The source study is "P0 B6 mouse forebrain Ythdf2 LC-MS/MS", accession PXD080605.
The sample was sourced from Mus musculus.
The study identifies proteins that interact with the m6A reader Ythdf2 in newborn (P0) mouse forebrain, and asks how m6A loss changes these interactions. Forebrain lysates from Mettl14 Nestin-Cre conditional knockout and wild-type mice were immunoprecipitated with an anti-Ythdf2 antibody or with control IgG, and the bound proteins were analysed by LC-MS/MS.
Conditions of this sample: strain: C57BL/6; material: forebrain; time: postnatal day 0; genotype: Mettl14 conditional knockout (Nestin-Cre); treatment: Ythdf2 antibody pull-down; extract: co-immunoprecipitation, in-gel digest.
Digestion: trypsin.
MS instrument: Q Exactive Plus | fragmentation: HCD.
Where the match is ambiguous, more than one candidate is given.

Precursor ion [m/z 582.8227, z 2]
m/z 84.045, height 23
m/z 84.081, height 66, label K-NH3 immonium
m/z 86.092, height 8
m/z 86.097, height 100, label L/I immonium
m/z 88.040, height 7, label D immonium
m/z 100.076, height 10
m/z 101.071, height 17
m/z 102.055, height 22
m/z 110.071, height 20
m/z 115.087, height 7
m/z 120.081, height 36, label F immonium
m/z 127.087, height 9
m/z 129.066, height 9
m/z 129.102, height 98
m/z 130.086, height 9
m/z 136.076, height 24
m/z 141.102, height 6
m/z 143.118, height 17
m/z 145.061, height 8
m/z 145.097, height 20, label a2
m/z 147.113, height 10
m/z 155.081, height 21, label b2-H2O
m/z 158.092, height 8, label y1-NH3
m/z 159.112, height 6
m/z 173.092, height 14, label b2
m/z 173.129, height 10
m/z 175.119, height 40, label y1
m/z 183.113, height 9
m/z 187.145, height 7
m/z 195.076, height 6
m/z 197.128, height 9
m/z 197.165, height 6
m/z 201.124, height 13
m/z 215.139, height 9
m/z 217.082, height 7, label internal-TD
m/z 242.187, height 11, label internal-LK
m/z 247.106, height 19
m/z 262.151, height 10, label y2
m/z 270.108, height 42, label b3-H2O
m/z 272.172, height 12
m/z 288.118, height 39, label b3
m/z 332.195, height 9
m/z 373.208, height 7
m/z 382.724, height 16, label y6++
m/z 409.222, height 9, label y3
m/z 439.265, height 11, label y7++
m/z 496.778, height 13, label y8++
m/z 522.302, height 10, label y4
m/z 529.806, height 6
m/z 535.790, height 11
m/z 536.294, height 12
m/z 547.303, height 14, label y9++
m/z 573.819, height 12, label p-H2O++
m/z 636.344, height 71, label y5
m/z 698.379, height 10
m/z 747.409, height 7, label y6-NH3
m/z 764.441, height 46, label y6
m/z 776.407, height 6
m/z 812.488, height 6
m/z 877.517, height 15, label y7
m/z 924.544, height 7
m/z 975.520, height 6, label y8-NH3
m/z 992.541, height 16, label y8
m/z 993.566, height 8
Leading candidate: ATDLKNLFSR
Estimated probability: 0.99
Competing matches: none found
Modifications: none; Molecular formula: C51H85N15O16; Theoretical neutral mass: 1163.6299 Da; Precursor error: +0.8 ppm; Taxon: Mus musculus; Residues the ladder does not order: none